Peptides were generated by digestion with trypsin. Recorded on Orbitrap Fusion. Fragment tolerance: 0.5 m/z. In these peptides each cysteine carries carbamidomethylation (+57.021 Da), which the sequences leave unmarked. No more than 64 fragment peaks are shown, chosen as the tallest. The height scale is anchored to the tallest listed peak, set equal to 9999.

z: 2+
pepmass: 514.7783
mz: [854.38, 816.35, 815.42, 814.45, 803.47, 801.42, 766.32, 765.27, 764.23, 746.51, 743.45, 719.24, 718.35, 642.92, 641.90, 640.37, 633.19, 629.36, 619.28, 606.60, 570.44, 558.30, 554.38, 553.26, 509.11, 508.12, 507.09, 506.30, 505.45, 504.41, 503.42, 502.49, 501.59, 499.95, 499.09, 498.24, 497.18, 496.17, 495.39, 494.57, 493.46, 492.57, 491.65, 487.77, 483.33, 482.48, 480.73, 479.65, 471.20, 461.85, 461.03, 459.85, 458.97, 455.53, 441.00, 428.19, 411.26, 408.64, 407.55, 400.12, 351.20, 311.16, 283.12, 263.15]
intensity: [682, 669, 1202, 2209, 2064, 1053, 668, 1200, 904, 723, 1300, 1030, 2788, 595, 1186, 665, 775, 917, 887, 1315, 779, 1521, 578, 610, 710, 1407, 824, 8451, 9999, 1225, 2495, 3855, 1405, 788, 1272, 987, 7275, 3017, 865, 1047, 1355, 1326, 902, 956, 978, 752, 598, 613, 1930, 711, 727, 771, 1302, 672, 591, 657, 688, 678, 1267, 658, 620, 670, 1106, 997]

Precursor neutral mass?
Neutral mass: 1027.542 Da; formula: (m/z − 1.00728) × 2.

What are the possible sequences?
DVANAVNGLR
Probability correct: 99%

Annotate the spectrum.
b4+ 400.12, b5+ 471.20, prec-H2O++ 505.45, b6-NH3+ 553.26, y5+ 558.30, y6+ 629.36, y7+ 743.45, y8+ 814.45, y8+ M+1 815.42, b9+ 854.38

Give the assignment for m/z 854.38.
Peak at m/z 854.38, assigned b9+: the first 9 residues (DVANAVNGL), charge 1+.

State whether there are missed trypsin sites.
No missed cleavages.

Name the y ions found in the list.
y5, y6, y7 and y8.